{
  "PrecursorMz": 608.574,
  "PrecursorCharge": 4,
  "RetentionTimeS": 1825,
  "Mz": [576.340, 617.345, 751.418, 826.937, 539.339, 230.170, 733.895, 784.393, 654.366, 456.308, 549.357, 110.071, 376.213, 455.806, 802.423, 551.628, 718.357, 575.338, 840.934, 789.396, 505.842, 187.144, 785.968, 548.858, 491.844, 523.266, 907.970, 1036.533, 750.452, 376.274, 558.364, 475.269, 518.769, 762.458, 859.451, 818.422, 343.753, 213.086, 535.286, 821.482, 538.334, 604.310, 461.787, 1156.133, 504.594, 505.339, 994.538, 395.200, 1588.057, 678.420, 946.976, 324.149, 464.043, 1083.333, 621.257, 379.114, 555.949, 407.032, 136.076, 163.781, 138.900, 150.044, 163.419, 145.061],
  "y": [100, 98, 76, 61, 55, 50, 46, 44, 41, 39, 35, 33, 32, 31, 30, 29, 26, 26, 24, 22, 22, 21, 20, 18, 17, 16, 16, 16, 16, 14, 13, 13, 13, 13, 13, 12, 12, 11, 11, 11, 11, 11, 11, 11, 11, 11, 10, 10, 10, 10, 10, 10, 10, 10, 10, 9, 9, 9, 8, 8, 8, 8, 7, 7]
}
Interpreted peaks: y2 539.34, y3 654.37, y4 751.42, y4++ 376.21, y10++ 733.90, y11++ 802.42, y11+++ 535.29, y12++ 859.45, y13++ 907.97, b2 145.06, b4 617.35, b12++ 784.39, b12+++ 523.27, b13++ 840.93, b15++ 946.98, internal-DP 213.09, Imm-H 110.07, Imm-Y 136.08, intact tag 230.17
Peptide candidates:
1) SGK(+229.16)DPNHYRPEGLPDK(+229.16)Y (very high, 99%)
Order not fixed by the main ion series: S1-G2, K3-D4, Y8-G12, K16-Y17

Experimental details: Sample organism: Felis catus. Sample conditions: material: kidney medulla. The proteins had been digested by trypsin. The experiment used Orbitrap Fusion Lumos as its mass spectrometer.